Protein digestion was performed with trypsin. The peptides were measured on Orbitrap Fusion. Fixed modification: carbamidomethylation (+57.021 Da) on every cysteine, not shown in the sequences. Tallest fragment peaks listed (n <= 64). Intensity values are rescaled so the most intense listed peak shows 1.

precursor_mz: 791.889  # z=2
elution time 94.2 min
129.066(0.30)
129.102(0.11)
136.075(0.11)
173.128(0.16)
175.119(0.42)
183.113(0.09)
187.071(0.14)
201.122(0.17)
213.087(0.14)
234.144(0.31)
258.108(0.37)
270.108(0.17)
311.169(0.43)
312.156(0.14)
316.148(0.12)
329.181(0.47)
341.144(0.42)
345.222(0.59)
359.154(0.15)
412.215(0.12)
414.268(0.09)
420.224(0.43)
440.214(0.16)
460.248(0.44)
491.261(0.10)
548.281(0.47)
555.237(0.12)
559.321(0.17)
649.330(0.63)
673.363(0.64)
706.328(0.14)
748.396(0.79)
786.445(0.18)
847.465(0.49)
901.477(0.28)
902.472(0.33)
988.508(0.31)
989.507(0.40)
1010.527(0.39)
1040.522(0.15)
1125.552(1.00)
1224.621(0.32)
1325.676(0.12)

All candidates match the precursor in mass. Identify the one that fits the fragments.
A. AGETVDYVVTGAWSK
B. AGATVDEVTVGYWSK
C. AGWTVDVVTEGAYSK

Best fit: A
In terms of matched b and y ions, the counts are 14 for A, 3 for B and 2 for C.

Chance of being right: 99%
Fragment assignments: b2 129.07, y1-18 129.10, imm. Y 136.08, int(TV-28) 173.13, int(TV-18) 183.11, int(GE) 187.07, int(TV) 201.12, y2 234.14, b3 258.11, int(TVD) 316.15, int(VTGA) 329.18, b4-18 341.14, b4 359.15, y3 420.22, b5-18 440.21, y4 491.26, y5 548.28, b6-18 555.24, y6 649.33, y7 748.40, y8 847.47, y9 1010.53, y10 1125.55, y11 1224.62, y12 1325.68